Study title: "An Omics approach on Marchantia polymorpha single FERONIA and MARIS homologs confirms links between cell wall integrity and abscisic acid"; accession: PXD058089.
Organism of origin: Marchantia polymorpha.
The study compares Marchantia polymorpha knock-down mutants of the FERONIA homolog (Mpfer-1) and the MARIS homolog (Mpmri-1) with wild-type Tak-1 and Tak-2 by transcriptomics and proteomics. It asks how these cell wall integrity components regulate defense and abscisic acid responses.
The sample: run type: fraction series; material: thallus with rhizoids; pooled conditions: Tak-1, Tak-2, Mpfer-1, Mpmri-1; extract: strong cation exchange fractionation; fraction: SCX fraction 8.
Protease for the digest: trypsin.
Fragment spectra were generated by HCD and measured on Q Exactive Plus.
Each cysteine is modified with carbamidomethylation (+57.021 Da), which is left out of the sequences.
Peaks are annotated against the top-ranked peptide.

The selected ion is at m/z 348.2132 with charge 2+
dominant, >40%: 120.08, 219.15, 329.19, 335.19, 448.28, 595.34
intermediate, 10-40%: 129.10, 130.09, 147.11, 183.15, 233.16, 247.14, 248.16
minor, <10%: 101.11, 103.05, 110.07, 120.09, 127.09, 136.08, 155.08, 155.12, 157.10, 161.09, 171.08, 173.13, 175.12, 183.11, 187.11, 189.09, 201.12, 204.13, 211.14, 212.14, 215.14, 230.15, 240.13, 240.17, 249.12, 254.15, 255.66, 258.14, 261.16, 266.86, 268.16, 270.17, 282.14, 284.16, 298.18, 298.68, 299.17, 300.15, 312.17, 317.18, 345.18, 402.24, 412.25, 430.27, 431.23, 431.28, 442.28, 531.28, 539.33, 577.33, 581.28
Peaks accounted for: [(175.12, "y1"), (329.19, "y3"), (442.28, "y4"), (539.33, "y5"), (270.17, "y5++"), (298.68, "y6++"), (157.10, "b2"), (254.15, "b3"), (312.17, "y3-NH3"), (129.10, "a2")]
Peptide call: VGPLPGR, 95%
Modifications: none
Formula: C31H54N10O8
Intensity explained: 16%
Taxon: Marchantia polymorpha
Precursor neutral mass: 694.412 Da